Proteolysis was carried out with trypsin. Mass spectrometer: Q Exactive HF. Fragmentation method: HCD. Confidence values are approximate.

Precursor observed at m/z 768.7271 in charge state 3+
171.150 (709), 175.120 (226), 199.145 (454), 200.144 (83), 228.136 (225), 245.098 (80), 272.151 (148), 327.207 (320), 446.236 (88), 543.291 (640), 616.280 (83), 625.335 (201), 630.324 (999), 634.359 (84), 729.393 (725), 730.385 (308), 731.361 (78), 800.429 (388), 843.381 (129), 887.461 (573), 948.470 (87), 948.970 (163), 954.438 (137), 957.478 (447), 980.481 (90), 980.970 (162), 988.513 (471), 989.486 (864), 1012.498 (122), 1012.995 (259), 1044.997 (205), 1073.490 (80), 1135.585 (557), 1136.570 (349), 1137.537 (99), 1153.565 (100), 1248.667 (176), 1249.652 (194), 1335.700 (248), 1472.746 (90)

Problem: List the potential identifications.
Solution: VVQPM(ox)FNHSIFTSAVSPAAER - 99%

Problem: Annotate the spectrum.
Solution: 171.150 a2, 175.120 y1, 199.145 b2, 228.136 internal-VQ, 245.098 internal-PM(ox), 272.151 y5 2+, 327.207 b3, 446.236 y4, 543.291 y5, 630.324 y6, 729.393 y7, 800.429 y8, 887.461 y9, 957.478 y18-CH4SO 2+, 980.481 y18-H2O 2+, 980.970 y18-NH3 2+, 988.513 y10, 989.486 y18 2+, 1044.997 y19-NH3 2+, 1135.585 y11, 1248.667 y12, 1335.700 y13, 1472.746 y14

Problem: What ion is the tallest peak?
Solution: The signal at m/z 630.324 is annotated y6: the last 6 residues (SPAAER), charge 1+.

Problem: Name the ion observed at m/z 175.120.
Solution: For m/z 175.120, the assignment is y1: the last residue (R), charge 1+.